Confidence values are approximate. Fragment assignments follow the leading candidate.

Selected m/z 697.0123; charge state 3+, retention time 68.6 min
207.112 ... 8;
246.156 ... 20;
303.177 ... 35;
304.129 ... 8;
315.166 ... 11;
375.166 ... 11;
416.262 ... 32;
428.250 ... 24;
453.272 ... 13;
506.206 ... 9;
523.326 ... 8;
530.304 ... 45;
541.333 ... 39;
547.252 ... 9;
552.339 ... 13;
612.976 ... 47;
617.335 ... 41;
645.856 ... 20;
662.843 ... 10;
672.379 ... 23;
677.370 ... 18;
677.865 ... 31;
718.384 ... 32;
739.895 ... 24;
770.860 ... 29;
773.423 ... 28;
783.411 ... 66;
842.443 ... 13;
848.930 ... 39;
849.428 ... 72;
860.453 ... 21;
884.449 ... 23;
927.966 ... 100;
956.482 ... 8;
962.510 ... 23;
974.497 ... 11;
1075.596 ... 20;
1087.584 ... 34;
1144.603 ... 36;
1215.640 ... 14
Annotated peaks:
- a2, 207.11
- b3-H2O, 304.13
- b4-H2O, 375.17
- b5-H2O, 506.21
- y11²⁺, 645.86
- y13²⁺, 739.90
- y14²⁺, 783.41
- y15²⁺, 848.93
- y15²⁺ isotope, 849.43
- y16²⁺, 884.45
- y17²⁺, 927.97
Proposed peptides:
  SFSAMSTSGTYLVDKPELR (confidence 0.90)
PTMs: none
Molecular formula: C91H145N23O31S
Theoretical neutral mass: 2088.0198 Da
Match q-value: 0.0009
Observed mass: 2088.015 Da
Residues whose order the peaks leave open: S1-F2, T7-S8, G9-R19

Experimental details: Sample details: organism: acid mine drainage microbial community; material: biofilm; time: time point 0; setting: laboratory bioreactor, 40 °C, aerobic. The protease used was trypsin. Instrument: LTQ Orbitrap Velos, CID.